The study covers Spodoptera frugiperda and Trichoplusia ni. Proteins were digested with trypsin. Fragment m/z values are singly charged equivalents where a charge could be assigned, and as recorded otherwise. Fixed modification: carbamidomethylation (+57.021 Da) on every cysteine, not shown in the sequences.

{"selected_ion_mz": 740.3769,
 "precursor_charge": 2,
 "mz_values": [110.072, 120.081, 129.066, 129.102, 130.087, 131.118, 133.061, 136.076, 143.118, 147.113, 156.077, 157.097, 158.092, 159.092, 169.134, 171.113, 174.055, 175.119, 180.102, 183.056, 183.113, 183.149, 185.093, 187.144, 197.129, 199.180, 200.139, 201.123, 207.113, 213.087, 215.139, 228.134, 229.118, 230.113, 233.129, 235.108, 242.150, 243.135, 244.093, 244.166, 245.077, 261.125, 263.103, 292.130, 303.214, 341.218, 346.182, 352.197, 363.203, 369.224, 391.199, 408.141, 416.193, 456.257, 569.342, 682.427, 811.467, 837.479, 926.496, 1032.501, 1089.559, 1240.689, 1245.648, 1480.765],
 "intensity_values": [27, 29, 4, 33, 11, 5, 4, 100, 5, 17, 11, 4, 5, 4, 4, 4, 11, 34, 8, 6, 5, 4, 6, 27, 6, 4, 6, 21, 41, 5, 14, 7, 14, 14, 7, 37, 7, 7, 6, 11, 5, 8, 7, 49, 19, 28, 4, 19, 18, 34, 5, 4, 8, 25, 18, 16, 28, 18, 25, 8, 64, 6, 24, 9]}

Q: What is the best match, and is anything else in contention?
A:
#1 YAGVYDELLSPPR 0.99

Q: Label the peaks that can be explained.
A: 136.076 -> imm(Y) | 1089.559 -> y9 | 292.130 -> b3 | 207.113 -> a2 | 235.108 -> b2 | 369.224 -> y3 | 175.119 -> y1 | 129.102 -> internal GV-CO | 811.467 -> y7 | 456.257 -> y4 | 926.496 -> y8 | 1245.648 -> y11 | 201.123 -> internal LS | 352.197 -> y3-NH3 | 363.203 -> a4 | 569.342 -> y5 | 682.427 -> y6 | 215.139 -> internal EL-CO | 243.135 -> internal EL | 228.134 -> internal AGV | 185.093 -> internal SP | 183.113 -> internal LS-H2O | 245.077 -> internal DE | 391.199 -> b4 | 158.092 -> y1-NH3 | 157.097 -> internal GV | 408.141 -> internal YDE | 129.066 -> internal AG

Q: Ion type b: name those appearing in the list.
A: b2, b3 and b4.

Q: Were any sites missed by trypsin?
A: None were missed.